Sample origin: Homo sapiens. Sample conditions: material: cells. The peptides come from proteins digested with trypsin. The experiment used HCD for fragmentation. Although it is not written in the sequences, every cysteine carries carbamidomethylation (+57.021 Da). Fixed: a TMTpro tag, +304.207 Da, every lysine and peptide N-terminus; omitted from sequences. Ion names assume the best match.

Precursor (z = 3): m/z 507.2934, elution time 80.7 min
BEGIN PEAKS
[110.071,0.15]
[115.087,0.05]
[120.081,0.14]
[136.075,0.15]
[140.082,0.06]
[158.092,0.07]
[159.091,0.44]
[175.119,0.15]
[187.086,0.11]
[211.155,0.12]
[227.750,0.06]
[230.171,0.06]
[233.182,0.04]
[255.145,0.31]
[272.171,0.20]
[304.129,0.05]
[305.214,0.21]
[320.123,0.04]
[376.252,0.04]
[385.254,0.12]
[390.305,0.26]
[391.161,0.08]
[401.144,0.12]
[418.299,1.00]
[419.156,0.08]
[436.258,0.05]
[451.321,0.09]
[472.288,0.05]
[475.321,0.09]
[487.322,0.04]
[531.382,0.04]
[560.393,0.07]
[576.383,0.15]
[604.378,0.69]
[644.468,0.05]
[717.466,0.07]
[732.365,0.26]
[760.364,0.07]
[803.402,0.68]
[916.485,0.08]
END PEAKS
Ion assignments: 175.119 y1 +R | 272.171 y2 +P | 385.254 y3 +L | 472.288 y4 +S | 732.365 y6 +N(-nh3)Y | 803.402 y7 +A | 916.485 y8 +I | 418.299 b1 +L | 604.378 b2 +W | 717.466 b3 +I | 158.092 y1-NH3 | 255.145 y2-NH3 | 390.305 a1 | 576.383 a2 | 419.156 internal-AN(-nh3)YS | 136.075 Imm-Y | 159.091 Imm-W | 305.214 tag ion
Shortlist: {"LWIAN(-nh3)YSLPR": 0.70}
Precursor neutral mass: 1518.858 Da